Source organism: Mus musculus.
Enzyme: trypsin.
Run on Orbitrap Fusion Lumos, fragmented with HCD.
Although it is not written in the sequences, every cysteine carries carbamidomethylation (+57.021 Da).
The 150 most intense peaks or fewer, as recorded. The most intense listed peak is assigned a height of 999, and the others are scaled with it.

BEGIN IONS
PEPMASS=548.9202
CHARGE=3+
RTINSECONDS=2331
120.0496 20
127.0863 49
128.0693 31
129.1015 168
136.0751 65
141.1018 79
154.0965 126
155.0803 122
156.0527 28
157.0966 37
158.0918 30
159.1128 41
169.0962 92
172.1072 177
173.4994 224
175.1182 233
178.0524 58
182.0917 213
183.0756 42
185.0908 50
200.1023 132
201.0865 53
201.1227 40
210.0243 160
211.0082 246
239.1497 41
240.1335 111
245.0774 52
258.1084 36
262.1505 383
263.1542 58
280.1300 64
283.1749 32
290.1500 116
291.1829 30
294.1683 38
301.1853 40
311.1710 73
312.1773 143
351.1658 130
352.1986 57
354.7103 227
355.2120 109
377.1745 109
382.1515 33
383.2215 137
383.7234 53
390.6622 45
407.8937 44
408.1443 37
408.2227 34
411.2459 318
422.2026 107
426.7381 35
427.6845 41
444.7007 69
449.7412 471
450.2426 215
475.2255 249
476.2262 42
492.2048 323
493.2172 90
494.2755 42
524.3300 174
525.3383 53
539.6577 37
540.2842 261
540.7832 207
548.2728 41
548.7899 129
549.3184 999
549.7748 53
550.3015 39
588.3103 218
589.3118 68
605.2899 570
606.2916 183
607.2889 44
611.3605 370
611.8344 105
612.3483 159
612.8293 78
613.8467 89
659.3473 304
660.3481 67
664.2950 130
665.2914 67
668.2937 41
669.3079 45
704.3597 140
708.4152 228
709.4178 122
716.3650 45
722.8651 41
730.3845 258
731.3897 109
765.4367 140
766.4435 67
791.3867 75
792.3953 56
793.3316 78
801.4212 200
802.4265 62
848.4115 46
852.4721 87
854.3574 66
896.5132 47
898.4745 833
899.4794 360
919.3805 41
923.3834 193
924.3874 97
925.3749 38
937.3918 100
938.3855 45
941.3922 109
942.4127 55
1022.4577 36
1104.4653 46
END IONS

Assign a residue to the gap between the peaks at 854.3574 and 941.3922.
Gap of 87.0348 observed, consistent with residue mass 87.0320 for serine (S).

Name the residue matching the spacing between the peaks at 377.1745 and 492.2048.
The residue matching the gap of 115.0303 is aspartate (D), residue mass 115.0269.

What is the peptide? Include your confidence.
TLHSDNEGSVIDDSR, almost certain, 99%

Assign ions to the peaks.
| m/z | ion |
|---|---|
| 175.12 | y1 |
| 262.15 | y2 |
| 377.17 | y3 |
| 492.20 | y4 |
| 605.29 | y5 |
| 704.36 | y6 |
| 791.39 | y7 |
| 848.41 | y8 |
| 352.20 | b3 |
| 668.29 | b6 |
| 854.36 | b8 |
| 427.68 | b8^2 |
| 941.39 | b9 |
| 158.09 | y1-17 |
| 390.66 | b7-17^2 |
| 923.38 | b9-18 |
| 1022.46 | b10-18 |
| 263.15 | y2+i |
| 606.29 | y5+i |
| 792.40 | y7+i |
| 924.39 | b9-18+i |

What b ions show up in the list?
b3, b6, b8 and b9.